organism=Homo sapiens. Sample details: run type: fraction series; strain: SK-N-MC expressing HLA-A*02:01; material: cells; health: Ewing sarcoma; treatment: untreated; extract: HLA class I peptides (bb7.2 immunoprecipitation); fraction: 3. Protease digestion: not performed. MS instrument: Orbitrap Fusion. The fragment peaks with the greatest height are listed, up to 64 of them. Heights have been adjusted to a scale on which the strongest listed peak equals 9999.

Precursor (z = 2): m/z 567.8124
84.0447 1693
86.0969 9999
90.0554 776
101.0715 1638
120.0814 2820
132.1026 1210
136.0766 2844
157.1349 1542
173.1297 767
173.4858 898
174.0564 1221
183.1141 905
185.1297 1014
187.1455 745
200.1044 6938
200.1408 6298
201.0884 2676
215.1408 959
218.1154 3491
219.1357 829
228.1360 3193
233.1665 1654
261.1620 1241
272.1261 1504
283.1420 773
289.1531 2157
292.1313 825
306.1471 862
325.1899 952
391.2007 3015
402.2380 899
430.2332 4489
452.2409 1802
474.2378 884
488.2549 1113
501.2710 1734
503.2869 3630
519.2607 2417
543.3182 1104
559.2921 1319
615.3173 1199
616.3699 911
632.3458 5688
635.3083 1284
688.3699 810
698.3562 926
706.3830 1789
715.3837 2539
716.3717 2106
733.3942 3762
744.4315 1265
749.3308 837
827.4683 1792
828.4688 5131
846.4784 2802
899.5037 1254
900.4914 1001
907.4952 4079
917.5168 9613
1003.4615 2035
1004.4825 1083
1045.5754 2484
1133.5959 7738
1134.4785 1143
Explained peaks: 90.0554 -> y1+ | 218.1154 -> y2+ | 289.1531 -> y3+ | 402.2380 -> y4+ | 503.2869 -> y5+ | 616.3699 -> y6+ | 744.4315 -> y8+ | 907.4952 -> y9+ | 228.1360 -> b2+ | 391.2007 -> b3+ | 519.2607 -> b5+ | 632.3458 -> b6+ | 733.3942 -> b7+ | 846.4784 -> b8+ | 917.5168 -> b9+ | 1045.5754 -> b10+ | 200.1044 -> y2-H2O+ | 201.0884 -> y2-NH3+ | 272.1261 -> y3-NH3+ | 615.3173 -> b6-NH3+ | 715.3837 -> b7-H2O+ | 716.3717 -> b7-NH3+ | 828.4688 -> b8-H2O+ | 899.5037 -> b9-H2O+ | 900.4914 -> b9-NH3+ | 200.1408 -> a2+ | 157.1349 -> int(AI-CO) | 185.1297 -> int(AI) | 187.1455 -> int(IT-CO) | 215.1408 -> int(IT) | 292.1313 -> int(YGA) | 84.0447 -> Imm-Q-NH3 | 86.0969 -> Imm-L/I | 101.0715 -> Imm-Q | 136.0766 -> Imm-Y
Ranking: {"NLYGAITIAQA": "confident"}
Mods: none
Molecular formula: C51H83N13O16
Theoretical neutral mass: 1133.6081 Da
Intensity explained: 69%
Backbone bonds with an ion: 8 of 10
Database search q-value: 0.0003